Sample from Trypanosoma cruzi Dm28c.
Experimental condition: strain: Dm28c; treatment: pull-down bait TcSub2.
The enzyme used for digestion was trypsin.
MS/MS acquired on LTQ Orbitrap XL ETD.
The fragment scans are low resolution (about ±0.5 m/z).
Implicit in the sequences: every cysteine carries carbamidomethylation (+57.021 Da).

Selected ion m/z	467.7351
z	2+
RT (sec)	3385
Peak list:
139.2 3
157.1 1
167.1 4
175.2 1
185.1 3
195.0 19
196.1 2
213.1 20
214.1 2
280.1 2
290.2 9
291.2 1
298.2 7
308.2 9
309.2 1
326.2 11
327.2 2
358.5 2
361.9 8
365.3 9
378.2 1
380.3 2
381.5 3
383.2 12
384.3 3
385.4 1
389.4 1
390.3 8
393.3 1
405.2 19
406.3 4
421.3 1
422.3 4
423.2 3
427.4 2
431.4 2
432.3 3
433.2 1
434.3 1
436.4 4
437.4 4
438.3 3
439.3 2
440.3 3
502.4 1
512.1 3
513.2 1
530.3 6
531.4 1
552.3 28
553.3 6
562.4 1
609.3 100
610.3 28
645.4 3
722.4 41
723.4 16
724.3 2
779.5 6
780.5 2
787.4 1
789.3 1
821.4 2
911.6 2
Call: (ac)-LGIGFDDR
How sure: very low
Close rivals: (ac)-LGLGFDDR - very low
Leucine and isoleucine cannot be told apart here.
Observed mass: 933.456 Da
Explained peaks (best match): 290.2 [y2]; 405.2 [y3]; 552.3 [y4]; 609.3 [y5]; 722.4 [y6]; 361.9 [y6++]; 779.5 [y7]; 390.3 [y7++]; 213.1 [b2]; 326.2 [b3]; 383.2 [b4]; 530.3 [b5]; 645.4 [b6]; 195.0 [b2-H2O]; 308.2 [b3-H2O]; 365.3 [b4-H2O]; 185.1 [a2]; 298.2 [a3]; 384.3 [b4 M+1]; 406.3 [y3 M+1]; 531.4 [b5 M+1]; 553.3 [y4 M+1]; 610.3 [y5 M+1]; 723.4 [y6 M+1]; 780.5 [y7 M+1]